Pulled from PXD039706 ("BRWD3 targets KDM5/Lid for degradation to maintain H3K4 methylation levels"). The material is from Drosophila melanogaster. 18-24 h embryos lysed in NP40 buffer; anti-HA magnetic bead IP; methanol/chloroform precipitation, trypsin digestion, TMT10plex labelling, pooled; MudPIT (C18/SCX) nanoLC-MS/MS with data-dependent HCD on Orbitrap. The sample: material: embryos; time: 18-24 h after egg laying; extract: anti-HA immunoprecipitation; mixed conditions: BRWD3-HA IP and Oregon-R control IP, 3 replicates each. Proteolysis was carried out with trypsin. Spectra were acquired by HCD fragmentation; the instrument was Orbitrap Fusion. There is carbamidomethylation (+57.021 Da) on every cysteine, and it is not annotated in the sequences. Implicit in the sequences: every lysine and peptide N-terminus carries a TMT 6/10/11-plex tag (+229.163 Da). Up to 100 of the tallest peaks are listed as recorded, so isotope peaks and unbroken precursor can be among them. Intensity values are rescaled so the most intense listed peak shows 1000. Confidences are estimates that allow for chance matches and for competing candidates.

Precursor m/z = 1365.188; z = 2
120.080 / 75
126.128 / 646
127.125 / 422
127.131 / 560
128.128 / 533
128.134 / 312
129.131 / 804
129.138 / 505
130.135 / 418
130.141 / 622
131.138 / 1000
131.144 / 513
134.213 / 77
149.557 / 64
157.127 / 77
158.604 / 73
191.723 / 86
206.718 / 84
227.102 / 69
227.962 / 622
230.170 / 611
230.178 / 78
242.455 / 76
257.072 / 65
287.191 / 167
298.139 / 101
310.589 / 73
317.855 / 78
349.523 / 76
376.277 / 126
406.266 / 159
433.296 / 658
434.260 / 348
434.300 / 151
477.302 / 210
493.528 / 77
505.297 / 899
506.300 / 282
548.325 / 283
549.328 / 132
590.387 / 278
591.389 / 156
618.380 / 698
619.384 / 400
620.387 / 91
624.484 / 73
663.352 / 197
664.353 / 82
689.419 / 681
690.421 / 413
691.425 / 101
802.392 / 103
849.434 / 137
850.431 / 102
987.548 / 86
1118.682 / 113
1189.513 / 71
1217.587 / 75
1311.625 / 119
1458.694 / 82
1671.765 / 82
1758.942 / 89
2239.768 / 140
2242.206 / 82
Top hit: GFAIAPEAQSAFGEFQWDDGK (99%)
Explained intensity: 84%; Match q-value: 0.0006; Precursor neutral mass: 2728.361 Da; Residues whose order the peaks leave open: P6-Q16
Peak labels: 120.080 is immonium F; 126.128 is reporter ion; 127.125 is reporter ion; 127.131 is reporter ion; 128.128 is reporter ion; 128.134 is reporter ion; 129.131 is reporter ion; 129.138 is reporter ion; 130.135 is reporter ion; 130.141 is reporter ion; 131.138 is reporter ion; 131.144 is reporter ion; 227.102 is internal PE; 230.170 is intact tag; 287.191 is b1; 298.139 is internal APE; 376.277 is y1; 406.266 is a2; 433.296 is y2; 434.260 is b2; 434.300 is y2 13C; 477.302 is a3; 505.297 is b3; 506.300 is b3 13C; 548.325 is y3; 549.328 is y3 13C; 590.387 is a4; 591.389 is a4 13C; 618.380 is b4; 619.384 is b4 13C; 620.387 is b4 13C2; 663.352 is y4; 664.353 is y4 13C; 689.419 is b5; 690.421 is b5 13C; 691.425 is b5 13C2; 849.434 is y5; 850.431 is y5 13C